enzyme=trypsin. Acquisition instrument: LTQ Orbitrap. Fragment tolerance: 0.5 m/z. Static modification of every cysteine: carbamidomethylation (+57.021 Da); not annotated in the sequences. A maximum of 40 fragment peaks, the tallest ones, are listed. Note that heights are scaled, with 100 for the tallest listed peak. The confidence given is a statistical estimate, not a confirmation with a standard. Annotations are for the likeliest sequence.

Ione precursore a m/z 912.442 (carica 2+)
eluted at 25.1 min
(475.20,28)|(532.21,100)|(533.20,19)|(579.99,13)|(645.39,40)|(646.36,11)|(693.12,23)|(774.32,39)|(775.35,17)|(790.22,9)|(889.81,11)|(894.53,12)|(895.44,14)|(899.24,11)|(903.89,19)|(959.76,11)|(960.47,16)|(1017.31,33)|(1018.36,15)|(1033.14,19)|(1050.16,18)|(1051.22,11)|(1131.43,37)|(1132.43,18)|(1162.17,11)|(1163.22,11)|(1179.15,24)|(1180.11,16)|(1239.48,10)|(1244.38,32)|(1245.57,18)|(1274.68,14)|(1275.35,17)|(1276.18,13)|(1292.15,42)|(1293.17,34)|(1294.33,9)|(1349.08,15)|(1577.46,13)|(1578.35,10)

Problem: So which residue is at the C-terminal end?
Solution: The residue is arginine (R).

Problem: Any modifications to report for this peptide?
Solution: No, there is none to report.

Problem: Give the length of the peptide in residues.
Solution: Length: 17 residues.

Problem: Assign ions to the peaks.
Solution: y5+ (475.20), y6+ (532.21), y7+ (645.39), y8+ (774.32), y9+ (960.47), y10+ (1017.31), y11+ (1131.43), y12+ (1244.38), b5+ (579.99), b6+ (693.12), b9+ (1050.16), b10+ (1179.15), b11+ (1292.15), b7-NH3+ (790.22), b11-NH3+ (1275.35), y6+ isotope (533.20), y7+ isotope (646.36), y8+ isotope (775.35), y10+ isotope (1018.36), b9+ isotope (1051.22), y11+ isotope (1132.43), b10+ isotope (1180.11), y12+ isotope (1245.57), b11-NH3+ isotope (1276.18), b11+ isotope (1293.17)

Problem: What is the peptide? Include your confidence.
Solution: AYDMVLNGWEIGGGSVR
Estimated confidence: very high, 98%

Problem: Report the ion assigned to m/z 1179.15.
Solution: The signal at m/z 1179.15 corresponds to b10+, namely the first 10 residues (AYDMVLNGWE), charge 1+.

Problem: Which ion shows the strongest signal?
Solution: The annotation at m/z 532.21 is y6+, which stands for the last 6 residues (GGGSVR), charge 1+.

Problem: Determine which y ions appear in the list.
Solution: y5, y6, y7, y8, y9, y10, y11 and y12.